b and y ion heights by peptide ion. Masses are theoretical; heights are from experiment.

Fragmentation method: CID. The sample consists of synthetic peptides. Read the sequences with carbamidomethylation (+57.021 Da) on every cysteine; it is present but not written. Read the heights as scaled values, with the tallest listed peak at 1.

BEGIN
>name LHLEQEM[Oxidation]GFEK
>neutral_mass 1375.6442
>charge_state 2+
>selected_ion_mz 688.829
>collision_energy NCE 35
MZ, rel_int, Ion
251.150, 0.398, b2
276.155, 0.022, y2
311.171, 0.001, b5²⁺
364.234, 0.242, b3
423.224, 0.008, y3
442.695, 0.002, y7²⁺
449.210, 0.001, b7²⁺
477.721, 0.005, b8²⁺
480.245, 0.062, y4
493.277, 0.095, b4
507.216, 0.001, y8²⁺
563.758, 0.017, y9²⁺
615.777, 0.006, b10²⁺
621.336, 0.064, b5
627.281, 0.081, y5
632.287, 0.427, y10²⁺
750.378, 0.081, b6
756.323, 0.084, y6
884.382, 0.150, y7
897.413, 0.064, b7
954.435, 0.026, b8
1013.424, 0.414, y8
1101.503, 0.065, b9
1126.509, 1.000, y9
1230.546, 0.117, b10
1263.567, 0.005, y10
END

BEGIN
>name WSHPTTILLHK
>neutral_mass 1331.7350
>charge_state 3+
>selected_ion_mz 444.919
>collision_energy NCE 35
MZ, rel_int, Ion
147.113, 0.070, y1
199.132, 0.069, y3²⁺
255.674, 0.246, y4²⁺
274.119, 0.253, b2
284.172, 0.063, y2
305.143, 0.093, b5²⁺
312.216, 0.088, y5²⁺
355.666, 0.021, b6²⁺
362.739, 0.055, y6²⁺
397.256, 0.454, y3
411.178, 0.136, b3
412.208, 0.182, b7²⁺
461.790, 0.409, y8²⁺
468.751, 0.134, b8²⁺
508.230, 0.014, b4
510.340, 0.709, y4
530.319, 1.000, y9²⁺
573.835, 0.836, y10²⁺
593.822, 0.276, b10²⁺
609.278, 0.064, b5
623.424, 0.064, y5
710.326, 0.075, b6
724.472, 0.081, y6
823.410, 0.075, b7
825.519, 0.027, y7
922.572, 0.054, y8
936.494, 0.021, b8
1049.578, 0.012, b9
END

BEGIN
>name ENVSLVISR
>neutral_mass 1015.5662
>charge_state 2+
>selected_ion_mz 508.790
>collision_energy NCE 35
MZ, rel_int, Ion
175.119, 0.043, y1
237.655, 0.001, y4²⁺
244.093, 0.079, b2
262.151, 0.431, y2
294.197, 0.001, y5²⁺
337.713, 0.008, y6²⁺
343.161, 0.092, b3
375.235, 1.000, y3
387.248, 0.038, y7²⁺
430.193, 0.024, b4
444.269, 0.006, y8²⁺
474.303, 0.789, y4
543.277, 0.053, b5
587.388, 0.183, y5
642.346, 0.055, b6
674.420, 0.469, y6
755.430, 0.040, b7
773.488, 0.100, y7
842.462, 0.010, b8
887.531, 0.001, y8
END

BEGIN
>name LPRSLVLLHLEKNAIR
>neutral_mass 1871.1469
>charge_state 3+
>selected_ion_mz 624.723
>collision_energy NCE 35
MZ, rel_int, Ion
175.119, 0.008, y1
180.124, 0.003, y3²⁺
211.144, 0.006, b2
237.145, 0.005, y4²⁺
284.184, 0.007, b5²⁺
288.203, 0.023, y2
301.193, 0.016, y5²⁺
333.719, 0.014, b6²⁺
359.240, 0.043, y3
367.245, 0.019, b3
390.261, 0.050, b7²⁺
422.256, 0.076, y7²⁺
446.803, 0.049, b8²⁺
454.277, 0.022, b4
473.283, 0.227, y4
490.785, 0.374, y8²⁺
515.332, 0.540, b9²⁺
547.327, 0.130, y9²⁺
567.361, 0.065, b5
571.874, 0.247, b10²⁺
601.378, 0.409, y5
603.870, 0.708, y10²⁺
636.395, 0.134, b11²⁺
653.404, 0.024, y11²⁺
666.430, 0.198, b6
700.443, 0.150, b12²⁺
730.421, 0.907, y6
753.462, 0.090, y13²⁺
757.464, 0.030, b13²⁺
779.514, 0.391, b7
792.983, 0.073, b14²⁺
831.512, 0.021, y14²⁺
843.505, 0.928, y7
849.525, 0.365, b15²⁺
880.039, 0.034, y15²⁺
892.598, 1.000, b8
980.564, 0.237, y8
1029.657, 0.100, b9
1093.648, 0.028, y9
1142.741, 0.018, b10
1206.732, 0.004, y10
1271.783, 0.011, b11
1399.878, 0.001, b12
1418.884, 0.001, y12
END

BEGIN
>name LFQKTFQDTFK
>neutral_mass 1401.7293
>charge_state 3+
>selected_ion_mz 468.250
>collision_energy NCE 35
MZ, rel_int, Ion
147.113, 0.015, y1
198.118, 0.003, y3²⁺
259.160, 0.008, b4²⁺
261.160, 0.273, b2
294.181, 0.019, y2
309.684, 0.002, b5²⁺
319.661, 0.014, y5²⁺
383.218, 0.035, b6²⁺
389.218, 0.047, b3
393.195, 0.022, y6²⁺
395.229, 0.082, y3
443.719, 0.028, y7²⁺
447.248, 0.084, b7²⁺
504.761, 0.017, b8²⁺
507.766, 0.122, y8²⁺
510.256, 0.070, y4
517.313, 0.020, b4
555.285, 0.052, b9²⁺
571.796, 1.000, y9²⁺
618.361, 0.034, b5
628.819, 0.054, b10²⁺
638.314, 0.081, y5
645.330, 0.994, y10²⁺
765.429, 0.012, b6
785.383, 0.014, y6
886.430, 0.036, y7
893.488, 0.002, b7
1008.515, 0.001, b8
1014.525, 0.009, y8
1109.563, 0.002, b9
END

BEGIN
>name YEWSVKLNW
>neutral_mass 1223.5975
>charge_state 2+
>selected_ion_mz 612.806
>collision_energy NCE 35
MZ, rel_int, Ion
205.097, 0.205, y1
280.663, 0.005, y4²⁺
293.113, 0.473, b2
319.140, 0.059, y2
330.197, 0.020, y5²⁺
397.198, 0.013, b6²⁺
432.224, 0.050, y3
466.753, 0.164, y7²⁺
479.193, 0.228, b3
510.761, 0.213, b8²⁺
531.274, 0.038, y8²⁺
560.319, 0.312, y4
566.225, 0.131, b4
659.388, 0.174, y5
665.293, 0.096, b5
746.420, 0.372, y6
793.388, 0.044, b6
906.472, 0.122, b7
932.499, 1.000, y7
1020.515, 0.452, b8
1061.542, 0.029, y8
END